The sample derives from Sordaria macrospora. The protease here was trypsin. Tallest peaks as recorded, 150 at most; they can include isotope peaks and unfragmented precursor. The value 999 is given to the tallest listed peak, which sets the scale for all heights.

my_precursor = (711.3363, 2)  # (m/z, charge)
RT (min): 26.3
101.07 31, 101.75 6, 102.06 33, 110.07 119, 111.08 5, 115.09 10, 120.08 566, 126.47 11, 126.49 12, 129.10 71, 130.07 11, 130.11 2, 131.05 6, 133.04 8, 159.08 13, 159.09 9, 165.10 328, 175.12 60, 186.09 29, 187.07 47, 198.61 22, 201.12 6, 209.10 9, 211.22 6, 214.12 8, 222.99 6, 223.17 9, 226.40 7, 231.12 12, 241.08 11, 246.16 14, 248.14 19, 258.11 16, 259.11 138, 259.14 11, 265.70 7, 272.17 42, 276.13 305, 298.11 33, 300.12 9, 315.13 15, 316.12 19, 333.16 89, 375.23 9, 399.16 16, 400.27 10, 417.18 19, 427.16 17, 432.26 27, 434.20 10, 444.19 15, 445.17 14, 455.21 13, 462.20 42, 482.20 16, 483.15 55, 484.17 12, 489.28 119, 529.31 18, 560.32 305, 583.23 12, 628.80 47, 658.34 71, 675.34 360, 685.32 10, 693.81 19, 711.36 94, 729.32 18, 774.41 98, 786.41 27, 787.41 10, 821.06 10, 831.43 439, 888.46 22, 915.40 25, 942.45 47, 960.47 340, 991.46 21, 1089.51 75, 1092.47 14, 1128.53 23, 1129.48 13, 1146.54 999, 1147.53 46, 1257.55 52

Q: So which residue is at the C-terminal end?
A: R, arginine.

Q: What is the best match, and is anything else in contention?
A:
1. FQGEEGVDAGGVTR (firm)

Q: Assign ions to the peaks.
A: 1146.54: y12, 120.08: immonium F, 831.43: y9, 675.34: y7, 960.47: y10, 276.13: b2, 560.32: y6, 259.11: b2-NH3, 489.28: y5, 774.41: y8, 333.16: b3, 1089.51: y11, 175.12: y1, 628.80: y13-H2O²⁺, 187.07: int. GE, 1147.53: y12 iso1, 462.20: b4, 102.06: immonium E, 101.07: immonium Q, 186.09: int. QG, 432.26: y4, 1128.53: y12-H2O, 248.14: a2, 729.32: b7-H2O, 315.13: int. QGE, 444.19: b4-H2O, 445.17: b4-NH3, 159.08: int. GE-CO, 1129.48: b12-NH3, 259.14: y2-NH3, 434.20: a4, 375.23: y3, 201.12: int. VT